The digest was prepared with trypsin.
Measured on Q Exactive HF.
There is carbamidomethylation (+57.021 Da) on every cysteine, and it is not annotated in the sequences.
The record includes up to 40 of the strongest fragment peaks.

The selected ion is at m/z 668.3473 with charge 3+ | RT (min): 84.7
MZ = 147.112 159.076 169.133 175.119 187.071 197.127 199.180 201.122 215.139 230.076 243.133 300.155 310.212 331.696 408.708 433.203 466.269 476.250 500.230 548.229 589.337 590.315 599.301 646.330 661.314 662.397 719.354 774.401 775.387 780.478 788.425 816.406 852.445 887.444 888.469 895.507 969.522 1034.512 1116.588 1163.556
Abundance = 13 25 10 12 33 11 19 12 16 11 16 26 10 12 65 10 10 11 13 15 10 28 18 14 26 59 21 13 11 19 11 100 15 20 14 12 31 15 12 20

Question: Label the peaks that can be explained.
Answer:
| m/z | ion |
|---|---|
| 147.112 | y1 +K |
| 590.315 | y5 |
| 719.354 | y6 +E |
| 816.406 | y7 +P |
| 408.708 | y7^2 |
| 887.444 | y8 +A |
| 1034.512 | y9 +F |
| 1163.556 | y10 +E |
| 646.330 | y11^2 +K |
| 852.445 | y15^2 |
| 187.071 | b2 +DA |
| 300.155 | b3 +L |
| 500.230 | b5 +EA |
| 599.301 | b6 +V |
| 969.522 | b9 +LKE |
| 1116.588 | b10 +F |
| 159.076 | a2 |
| 215.139 | internal-LE-CO |
| 243.133 | internal-LE |
| 476.250 | internal-KEFA |

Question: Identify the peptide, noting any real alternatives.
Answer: DALEAVLKEFAPESENIK (prob. 99%)
Apparently also in the isolation window: ISEEDQLYTFILDEER (3+), giving y1 175.119, b2 201.122, y3 433.203, y4 548.229, y5 661.314, y6 774.401